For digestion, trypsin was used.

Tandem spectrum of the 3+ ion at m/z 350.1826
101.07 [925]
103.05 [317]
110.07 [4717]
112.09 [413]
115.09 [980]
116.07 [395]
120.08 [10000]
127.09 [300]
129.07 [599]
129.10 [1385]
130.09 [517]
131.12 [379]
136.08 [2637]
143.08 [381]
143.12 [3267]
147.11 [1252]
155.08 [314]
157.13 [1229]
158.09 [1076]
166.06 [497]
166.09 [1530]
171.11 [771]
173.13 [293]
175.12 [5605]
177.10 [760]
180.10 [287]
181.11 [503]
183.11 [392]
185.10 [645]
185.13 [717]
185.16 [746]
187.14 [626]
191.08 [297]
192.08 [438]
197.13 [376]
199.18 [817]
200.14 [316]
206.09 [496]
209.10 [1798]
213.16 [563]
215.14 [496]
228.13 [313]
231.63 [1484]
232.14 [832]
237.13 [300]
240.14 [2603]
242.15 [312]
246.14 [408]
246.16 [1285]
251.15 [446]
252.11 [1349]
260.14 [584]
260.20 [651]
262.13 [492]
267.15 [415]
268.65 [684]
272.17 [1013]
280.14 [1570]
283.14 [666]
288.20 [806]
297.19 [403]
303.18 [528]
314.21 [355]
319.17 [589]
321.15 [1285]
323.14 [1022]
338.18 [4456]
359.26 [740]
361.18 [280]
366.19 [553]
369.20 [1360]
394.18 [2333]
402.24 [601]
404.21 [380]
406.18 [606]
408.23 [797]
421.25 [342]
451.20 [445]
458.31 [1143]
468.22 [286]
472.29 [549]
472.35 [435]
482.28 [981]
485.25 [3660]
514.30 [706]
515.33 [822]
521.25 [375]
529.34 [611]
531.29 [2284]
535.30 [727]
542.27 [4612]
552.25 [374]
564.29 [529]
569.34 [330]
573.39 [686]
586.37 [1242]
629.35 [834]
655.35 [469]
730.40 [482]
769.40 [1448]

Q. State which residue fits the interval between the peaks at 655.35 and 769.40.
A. The two peaks differ by 114.05; this matches asparagine (N), residue mass 114.04.

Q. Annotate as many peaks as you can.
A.
ion	m/z
y1 +R	175.12
y2 +Y	338.18
y3 +F	485.25
y4 +G	542.27
y5 +I	655.35
y6 +N	769.40
b2 +AA	143.08
b3 +H	280.14
b4 +N	394.18
b6 +IG	564.29
y1-NH3	158.09
y2-NH3	321.15
y3-NH3	468.22
b3-H2O	262.13
a2	115.09
a4	366.19
internal-IG-CO	143.12
internal-IG	171.11
internal-AH-CO	181.11
internal-NI-CO	200.14
internal-AH	209.10
internal-NI	228.13
internal-HN	252.11
internal-AHN	323.14
immonium H	110.07
immonium R-NH3	112.09
immonium F	120.08
immonium Y	136.08

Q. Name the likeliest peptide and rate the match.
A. AAHNIGFYR
How sure: 99%

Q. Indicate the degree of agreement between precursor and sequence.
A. The m/z calculates to 350.1823, so the error is +0.9 ppm.

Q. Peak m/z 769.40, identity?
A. m/z 769.40 = y6; the last 6 residues (NIGFYR), charge 1+.

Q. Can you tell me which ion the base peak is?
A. It is immonium F at m/z 120.08: the immonium ion of phenylalanine.

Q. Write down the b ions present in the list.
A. b2, b3, b4 and b6.